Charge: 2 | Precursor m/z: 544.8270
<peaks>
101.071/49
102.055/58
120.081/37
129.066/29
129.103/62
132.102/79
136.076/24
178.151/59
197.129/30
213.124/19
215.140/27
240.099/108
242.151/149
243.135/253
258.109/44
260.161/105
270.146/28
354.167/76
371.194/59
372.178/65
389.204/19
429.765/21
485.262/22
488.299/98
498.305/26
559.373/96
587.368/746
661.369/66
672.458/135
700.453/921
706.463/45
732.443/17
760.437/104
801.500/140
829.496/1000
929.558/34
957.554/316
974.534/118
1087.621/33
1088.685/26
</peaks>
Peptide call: RLFAVLEQL
Match probability: 99%
Elemental formula: C51H85N13O13
Calculated monoisotopic mass: 1087.6390 Da
Mass error: +0.4 ppm
Intensity explained: 85%
Cleavages seen: 5 of 8
Species: Homo sapiens
Annotated peaks:
101.071: Q immonium
102.055: E immonium
120.081: F immonium
132.102: y(1)
240.099: int(EQ-18)
242.151: y(2)-18
243.135: y(2)-17
258.109: int(EQ)
260.161: y(2)
371.194: y(3)-18
372.178: y(3)-17
389.204: y(3)
485.262: y(4)-17
488.299: b(4)
559.373: a(5)
587.368: b(5)
672.458: a(6)
700.453: b(6)
801.500: a(7)
829.496: b(7)
929.558: a(8)
957.554: b(8)

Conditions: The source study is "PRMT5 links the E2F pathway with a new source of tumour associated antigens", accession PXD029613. Sample from Homo sapiens. Sample conditions: strain: HCT116; material: colon cancer cells. These are peptides measured without any protease digest. Recorded on Orbitrap Fusion Lumos.